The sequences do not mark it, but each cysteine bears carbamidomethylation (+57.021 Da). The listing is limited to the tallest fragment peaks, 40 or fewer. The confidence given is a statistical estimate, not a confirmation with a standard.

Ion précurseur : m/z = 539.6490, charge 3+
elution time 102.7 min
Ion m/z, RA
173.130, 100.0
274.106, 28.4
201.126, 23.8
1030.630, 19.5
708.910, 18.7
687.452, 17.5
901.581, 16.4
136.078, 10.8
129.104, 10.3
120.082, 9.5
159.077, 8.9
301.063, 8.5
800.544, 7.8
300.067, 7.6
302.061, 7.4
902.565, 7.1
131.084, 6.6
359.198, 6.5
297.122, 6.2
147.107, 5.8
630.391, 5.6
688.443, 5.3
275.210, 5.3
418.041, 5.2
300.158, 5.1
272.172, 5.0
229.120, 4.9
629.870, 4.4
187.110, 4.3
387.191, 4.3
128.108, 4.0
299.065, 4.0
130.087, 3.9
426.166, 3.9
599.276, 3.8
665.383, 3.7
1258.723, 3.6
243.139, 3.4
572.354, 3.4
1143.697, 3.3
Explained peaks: {"275.210": "y2", "687.452": "y6", "800.544": "y7", "901.581": "y8", "1030.630": "y9", "1143.697": "y10", "572.354": "y10 2+", "1258.723": "y11", "629.870": "y11 2+", "665.383": "y12 2+", "708.910": "y13 2+", "201.126": "b2", "359.198": "b4", "129.104": "y1-H2O", "130.087": "y1-NH3", "173.130": "a2", "131.084": "SA-CO internal", "159.077": "SA internal", "229.120": "DI internal", "274.106": "SAD internal", "300.158": "ADI internal", "387.191": "ISAD internal"}
Peptide call: SISADIETIGEILKK 0.99
PTMs: none; Monoisotopic mass: 1615.9033 Da; Error: +13.5 ppm; Share of listed intensity explained: 74%; Species: Homo sapiens; Precursor neutral mass: 1615.925 Da; Cleavage: one end was not made by the enzyme

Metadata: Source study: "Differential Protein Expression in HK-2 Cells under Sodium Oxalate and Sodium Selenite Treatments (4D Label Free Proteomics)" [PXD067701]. The sample under study is from Homo sapiens. Sample details: strain: HK-2; material: cells. Protease used: trypsin. Tandem mass spectra were obtained on Q Exactive by means of HCD fragmentation.